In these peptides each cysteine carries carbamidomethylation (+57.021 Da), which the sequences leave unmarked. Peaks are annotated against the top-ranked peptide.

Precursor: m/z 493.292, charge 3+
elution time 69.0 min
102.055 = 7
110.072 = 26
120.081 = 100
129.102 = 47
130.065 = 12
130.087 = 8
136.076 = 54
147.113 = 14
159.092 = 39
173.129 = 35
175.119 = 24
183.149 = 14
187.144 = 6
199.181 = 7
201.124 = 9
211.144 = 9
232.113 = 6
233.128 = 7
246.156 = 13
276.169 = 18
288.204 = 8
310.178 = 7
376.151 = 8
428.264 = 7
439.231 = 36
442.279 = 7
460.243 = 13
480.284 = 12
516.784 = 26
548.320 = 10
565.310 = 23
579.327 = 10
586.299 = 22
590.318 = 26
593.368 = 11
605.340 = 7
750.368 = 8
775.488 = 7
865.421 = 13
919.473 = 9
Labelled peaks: 136.08 (imm. Y); 129.10 (y(1)-H2O); 173.13 (a(2)); 147.11 (y(1)); 480.28 (y(4)); 593.37 (y(5)); 201.12 (b(2)); 130.09 (y(1)-NH3); 310.18 (y(2)); 102.06 (imm. E)
Top hit: SIIKQESVLGLYK [strong, 90%]
Calculated mass: 1476.8552 Da; Protein match: Mitochondrial basic amino acids transporter (SLC25A29, Q8N8R3); Position in protein: 48-60; Species: Homo sapiens; Measured neutral mass: 1476.854 Da

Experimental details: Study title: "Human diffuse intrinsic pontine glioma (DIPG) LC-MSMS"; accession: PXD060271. Sample source (organism): Homo sapiens. Recorded for this sample: material: cells; extract: anti-Flag immunoprecipitation. Protein cleavage by trypsin. These are HCD spectra acquired on Q Exactive HF.